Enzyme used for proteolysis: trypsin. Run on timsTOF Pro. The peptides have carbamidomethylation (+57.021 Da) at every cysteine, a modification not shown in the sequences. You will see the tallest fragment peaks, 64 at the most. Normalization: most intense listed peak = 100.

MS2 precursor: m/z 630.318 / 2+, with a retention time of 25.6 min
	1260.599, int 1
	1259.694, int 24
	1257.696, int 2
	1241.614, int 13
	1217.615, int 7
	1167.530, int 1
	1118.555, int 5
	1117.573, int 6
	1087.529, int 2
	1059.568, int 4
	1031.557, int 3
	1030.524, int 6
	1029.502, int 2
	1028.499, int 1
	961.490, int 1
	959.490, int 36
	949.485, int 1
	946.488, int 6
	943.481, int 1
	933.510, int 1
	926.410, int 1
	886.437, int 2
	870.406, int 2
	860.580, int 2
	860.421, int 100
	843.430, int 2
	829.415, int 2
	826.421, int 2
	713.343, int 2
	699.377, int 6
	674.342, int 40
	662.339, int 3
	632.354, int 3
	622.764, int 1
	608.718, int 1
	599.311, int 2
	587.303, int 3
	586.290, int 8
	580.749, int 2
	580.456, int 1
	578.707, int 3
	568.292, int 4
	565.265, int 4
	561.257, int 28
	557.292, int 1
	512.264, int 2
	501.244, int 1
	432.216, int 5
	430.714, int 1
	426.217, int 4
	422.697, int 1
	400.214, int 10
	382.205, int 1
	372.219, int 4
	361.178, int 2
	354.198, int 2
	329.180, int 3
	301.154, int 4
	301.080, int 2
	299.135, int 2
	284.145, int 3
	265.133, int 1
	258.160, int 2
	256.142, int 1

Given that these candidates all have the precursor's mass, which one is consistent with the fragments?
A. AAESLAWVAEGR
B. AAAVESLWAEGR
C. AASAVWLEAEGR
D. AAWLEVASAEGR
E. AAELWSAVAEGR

AASAVWLEAEGR, choice C. Number of matched b and y ions: 4 for A, 4 for B, 14 for C, 4 for D and 4 for E.

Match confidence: firm, 99%
Interpreted peaks: 301.154 (b4), 329.180 (int. ASAV), 361.178 (y3), 372.219 (a5), 382.205 (b5-18), 400.214 (b5), 430.714 (y7^2+), 432.216 (y4), 561.257 (y5), 568.292 (b6-18), 586.290 (b6), 674.342 (y6), 699.377 (b7), 860.421 (y7), 959.490 (y8), 1028.499 (b10), 1030.524 (y9), 1117.573 (y10)